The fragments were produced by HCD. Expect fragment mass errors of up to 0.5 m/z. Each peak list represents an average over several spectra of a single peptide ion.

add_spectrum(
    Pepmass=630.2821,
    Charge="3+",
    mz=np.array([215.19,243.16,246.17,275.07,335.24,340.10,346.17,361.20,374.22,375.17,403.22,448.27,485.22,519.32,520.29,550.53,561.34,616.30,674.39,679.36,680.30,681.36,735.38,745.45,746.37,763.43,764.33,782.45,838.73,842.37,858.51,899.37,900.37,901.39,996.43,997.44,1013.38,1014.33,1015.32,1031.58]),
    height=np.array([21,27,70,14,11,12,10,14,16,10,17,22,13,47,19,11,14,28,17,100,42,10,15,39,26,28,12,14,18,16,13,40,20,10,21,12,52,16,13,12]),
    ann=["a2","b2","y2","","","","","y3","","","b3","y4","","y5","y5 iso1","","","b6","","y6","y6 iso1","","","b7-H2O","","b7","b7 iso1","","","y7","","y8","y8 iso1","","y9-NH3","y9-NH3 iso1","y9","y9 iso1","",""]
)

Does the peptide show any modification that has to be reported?
Yes. Modification entry: carbamidomethylation on C3 and carbamidomethylation on C12.

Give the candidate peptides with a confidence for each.
LEC(cam)GGVFINGYC(cam)ASDAR
Estimated confidence: high

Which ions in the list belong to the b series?
b2, b3, b6 and b7.

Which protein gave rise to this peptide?
Succinate semialdehyde dehydrogenase [NAD(P)+] Sad (sad, P76149), residues 412 to 428.

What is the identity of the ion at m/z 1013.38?
m/z 1013.38 is labelled y9, which refers to the last 9 residues (NGYCASDAR), charge 1+.

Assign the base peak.
It is y6 at m/z 679.36: the last 6 residues (CASDAR), charge 1+.